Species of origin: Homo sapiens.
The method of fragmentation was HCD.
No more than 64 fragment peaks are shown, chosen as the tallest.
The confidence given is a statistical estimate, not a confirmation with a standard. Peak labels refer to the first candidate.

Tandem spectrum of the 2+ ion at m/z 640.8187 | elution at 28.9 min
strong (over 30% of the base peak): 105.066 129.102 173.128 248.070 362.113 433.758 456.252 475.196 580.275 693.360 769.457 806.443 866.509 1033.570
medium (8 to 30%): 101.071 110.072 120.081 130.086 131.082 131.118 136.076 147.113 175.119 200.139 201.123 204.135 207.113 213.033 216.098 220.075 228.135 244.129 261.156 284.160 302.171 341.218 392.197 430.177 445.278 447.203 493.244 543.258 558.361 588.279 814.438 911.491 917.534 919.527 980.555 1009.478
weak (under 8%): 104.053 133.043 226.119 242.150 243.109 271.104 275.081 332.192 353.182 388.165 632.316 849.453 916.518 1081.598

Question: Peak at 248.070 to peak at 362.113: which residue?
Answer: Gap of 114.043 observed, consistent with residue mass 114.043 for asparagine (N).

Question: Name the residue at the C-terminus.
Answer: Lysine (K).

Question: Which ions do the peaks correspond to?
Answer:
| m/z | ion |
|---|---|
| 147.113 | y1 |
| 261.156 | y2 |
| 392.197 | y3 |
| 493.244 | y4 |
| 580.275 | y5 |
| 693.360 | y6 |
| 806.443 | y7 |
| 919.527 | y8 |
| 1033.570 | y9 |
| 248.070 | b2 |
| 362.113 | b3 |
| 475.196 | b4 |
| 588.279 | b5 |
| 129.102 | y1-H2O |
| 130.086 | y1-NH3 |
| 244.129 | y2-NH3 |
| 220.075 | a2 |
| 447.203 | a4 |
| 173.128 | int IS-CO |
| 200.139 | int NI-CO |
| 201.123 | int IS |
| 228.135 | int NI |
| 275.081 | int C[+57.0215]N |
| 284.160 | int IST-H2O |
| 302.171 | int IST |
| 341.218 | int NIL |
| 388.165 | int C[+57.0215]NI |
| 104.053 | Imm-M |
| 133.043 | Imm-C(cam) |

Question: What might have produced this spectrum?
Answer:
#1 SC[+57.0215]NILISTMNK, probability 0.99

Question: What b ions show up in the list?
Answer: b2, b3, b4 and b5.